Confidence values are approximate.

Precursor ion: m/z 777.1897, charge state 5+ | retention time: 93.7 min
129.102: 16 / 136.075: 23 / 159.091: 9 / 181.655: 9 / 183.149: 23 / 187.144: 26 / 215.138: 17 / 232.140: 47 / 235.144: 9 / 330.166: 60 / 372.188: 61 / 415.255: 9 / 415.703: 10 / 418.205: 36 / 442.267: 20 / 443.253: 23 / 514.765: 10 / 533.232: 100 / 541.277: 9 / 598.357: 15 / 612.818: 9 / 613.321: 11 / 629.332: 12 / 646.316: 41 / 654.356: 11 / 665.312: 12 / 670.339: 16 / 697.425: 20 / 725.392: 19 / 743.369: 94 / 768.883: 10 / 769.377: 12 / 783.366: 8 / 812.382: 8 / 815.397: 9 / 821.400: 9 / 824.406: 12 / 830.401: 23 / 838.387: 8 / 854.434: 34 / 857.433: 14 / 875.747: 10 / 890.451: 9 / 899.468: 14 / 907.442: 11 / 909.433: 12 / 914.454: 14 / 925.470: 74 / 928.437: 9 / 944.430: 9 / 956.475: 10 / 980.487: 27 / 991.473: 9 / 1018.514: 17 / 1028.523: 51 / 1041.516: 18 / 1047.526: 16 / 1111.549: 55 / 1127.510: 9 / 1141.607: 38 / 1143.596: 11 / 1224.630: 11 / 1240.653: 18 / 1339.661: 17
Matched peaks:
y(2) +GR 232.140
y(4) +AD 418.205
y(5) +D 533.232
y(6) +I 646.316
y(7) +P 743.369
y(7)++ 372.188
y(8) +S 830.401
y(8)++ 415.703
b(4) 442.267
b(6) +GV 598.357
b(7) +V 697.425
b(10) +SDE 1028.523
b(10)++ 514.765
b(11) +I 1141.607
y(8)-H2O 812.382
internal LT-CO 187.144
internal LT 215.138
imm. Y 136.075
Call: KVVDGVVSDEIVYLTADEEDRHVVAQANSPIDADGR, fairly high
PTMs: none
Calculated mass: 3880.9079 Da
Matched intensity: 46%
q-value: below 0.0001
Neutral mass: 3880.912 Da

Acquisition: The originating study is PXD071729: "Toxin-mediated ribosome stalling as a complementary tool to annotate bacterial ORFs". The sample was prepared from Mycobacterium tuberculosis H37Rv. Peptides were generated by digestion with trypsin. MS used: Orbitrap Eclipse.